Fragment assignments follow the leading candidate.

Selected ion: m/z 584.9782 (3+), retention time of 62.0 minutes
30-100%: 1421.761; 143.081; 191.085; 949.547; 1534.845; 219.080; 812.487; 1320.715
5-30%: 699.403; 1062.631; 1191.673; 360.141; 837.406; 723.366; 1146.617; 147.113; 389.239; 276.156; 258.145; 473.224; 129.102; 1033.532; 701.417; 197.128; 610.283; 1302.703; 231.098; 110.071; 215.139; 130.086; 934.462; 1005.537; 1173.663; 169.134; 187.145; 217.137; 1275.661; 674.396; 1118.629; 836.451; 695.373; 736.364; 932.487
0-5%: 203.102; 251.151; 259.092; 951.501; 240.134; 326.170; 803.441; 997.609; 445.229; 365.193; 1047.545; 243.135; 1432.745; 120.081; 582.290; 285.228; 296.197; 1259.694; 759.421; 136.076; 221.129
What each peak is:
110.071 imm. H
129.102 y1-H2O
130.086 y1-NH3
147.113 y1
169.134 PV-CO internal
187.145 IT-CO internal
191.085 a2
197.128 PV internal
203.102 TE-CO internal
215.139 IT internal
219.080 b2
231.098 TE internal
243.135 EI internal
251.151 IH internal
258.145 y2-H2O
259.092 EE internal
276.156 y2
360.141 TEE internal
365.193 HLN internal
389.239 y3
473.224 ITEE internal
699.403 y6
759.421 y13-NH3 2+
812.487 y7
949.547 y8
1062.631 y9
1173.663 y10-H2O
1191.673 y10
1302.703 y11-H2O
1320.715 y11
1421.761 y12
1534.845 y13
Best candidate: SMITEEIHLNPVLEK
Probability: 99%
Error: -0.0 ppm | Bonds covered: 11 of 14 | Measured neutral mass: 1751.913 Da | Stretches of unproven order: S1-M2, N10-V12

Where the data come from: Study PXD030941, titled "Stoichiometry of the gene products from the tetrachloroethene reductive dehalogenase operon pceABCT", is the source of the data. Digestion was done with trypsin. MS instrument: Orbitrap Exploris 480.